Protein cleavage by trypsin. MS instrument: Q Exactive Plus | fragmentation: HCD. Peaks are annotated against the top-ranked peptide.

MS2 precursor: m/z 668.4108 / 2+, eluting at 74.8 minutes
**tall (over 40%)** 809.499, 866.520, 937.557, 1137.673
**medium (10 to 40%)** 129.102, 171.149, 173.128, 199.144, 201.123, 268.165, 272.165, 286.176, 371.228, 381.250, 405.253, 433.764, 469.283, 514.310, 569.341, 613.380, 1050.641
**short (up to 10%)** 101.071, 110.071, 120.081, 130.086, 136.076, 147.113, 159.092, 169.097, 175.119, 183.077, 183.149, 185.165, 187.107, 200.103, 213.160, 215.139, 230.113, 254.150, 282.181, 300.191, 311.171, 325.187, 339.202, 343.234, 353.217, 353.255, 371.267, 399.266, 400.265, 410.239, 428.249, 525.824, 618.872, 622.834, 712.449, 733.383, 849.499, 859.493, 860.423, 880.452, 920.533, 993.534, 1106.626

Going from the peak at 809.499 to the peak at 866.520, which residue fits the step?
gap=57.021; residue=glycine (G); residue mass=57.021

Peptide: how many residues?
13 residues in total.

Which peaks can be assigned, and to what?
175.119 = y1; 400.265 = y3; 514.310 = y4; 613.380 = y5; 712.449 = y6; 809.499 = y7; 405.253 = y7++; 866.520 = y8; 433.764 = y8++; 937.557 = y9; 469.283 = y9++; 1050.641 = y10; 525.824 = y10++; 1137.673 = y11; 569.341 = y11++; 618.872 = y12++; 199.144 = b2; 286.176 = b3; 849.499 = y8-NH3; 920.533 = y9-NH3; 268.165 = b3-H2O; 381.250 = b4-H2O; 171.149 = a2; 169.097 = internal-VS-H2O; 173.128 = internal-SL-CO; 187.107 = internal-VS; 201.123 = internal-SL; 254.150 = internal-GPV; 282.181 = internal-VSL-H2O; 300.191 = internal-VSL; 325.187 = internal-AGPV; 339.202 = internal-LAGP; 353.217 = internal-GPVV; 371.228 = internal-VSLA; 410.239 = internal-PVVN

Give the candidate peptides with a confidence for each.
VVSLAGPVVNKPR
Reliability: very strong, 99%

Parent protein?
Na(+)-translocating NADH-quinone reductase subunit A (nqrA, Q9KPS1), residues 261 to 273.